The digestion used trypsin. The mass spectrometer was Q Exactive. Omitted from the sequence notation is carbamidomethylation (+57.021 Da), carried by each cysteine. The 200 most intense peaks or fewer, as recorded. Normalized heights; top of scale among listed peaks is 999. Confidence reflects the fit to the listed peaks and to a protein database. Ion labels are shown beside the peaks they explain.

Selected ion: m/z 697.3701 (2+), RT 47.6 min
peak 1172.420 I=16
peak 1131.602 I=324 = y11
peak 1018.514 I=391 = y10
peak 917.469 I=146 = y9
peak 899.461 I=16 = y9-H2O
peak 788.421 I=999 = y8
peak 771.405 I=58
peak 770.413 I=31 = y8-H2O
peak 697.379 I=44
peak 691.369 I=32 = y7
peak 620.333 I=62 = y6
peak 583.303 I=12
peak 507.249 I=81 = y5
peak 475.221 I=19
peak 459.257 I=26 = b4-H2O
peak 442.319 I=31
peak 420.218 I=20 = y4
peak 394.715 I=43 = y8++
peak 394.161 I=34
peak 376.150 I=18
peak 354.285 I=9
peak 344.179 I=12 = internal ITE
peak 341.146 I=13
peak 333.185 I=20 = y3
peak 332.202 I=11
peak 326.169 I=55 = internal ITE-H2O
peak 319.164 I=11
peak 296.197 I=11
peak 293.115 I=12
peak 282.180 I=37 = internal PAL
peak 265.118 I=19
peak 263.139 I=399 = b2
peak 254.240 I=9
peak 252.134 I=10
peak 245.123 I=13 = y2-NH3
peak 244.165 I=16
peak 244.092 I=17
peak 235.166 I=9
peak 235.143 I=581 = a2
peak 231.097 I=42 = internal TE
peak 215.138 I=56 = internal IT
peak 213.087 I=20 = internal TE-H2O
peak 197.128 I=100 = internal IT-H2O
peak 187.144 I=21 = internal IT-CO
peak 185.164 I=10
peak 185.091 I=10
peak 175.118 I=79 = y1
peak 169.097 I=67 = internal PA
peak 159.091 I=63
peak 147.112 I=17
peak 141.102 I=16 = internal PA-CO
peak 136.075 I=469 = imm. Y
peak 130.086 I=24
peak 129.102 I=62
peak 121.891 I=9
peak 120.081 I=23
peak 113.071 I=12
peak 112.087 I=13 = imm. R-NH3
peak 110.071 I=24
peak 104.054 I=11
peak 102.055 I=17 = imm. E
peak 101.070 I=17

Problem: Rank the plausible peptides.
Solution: YVITEPALSSASR
Conf.: high

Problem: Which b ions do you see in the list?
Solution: b2.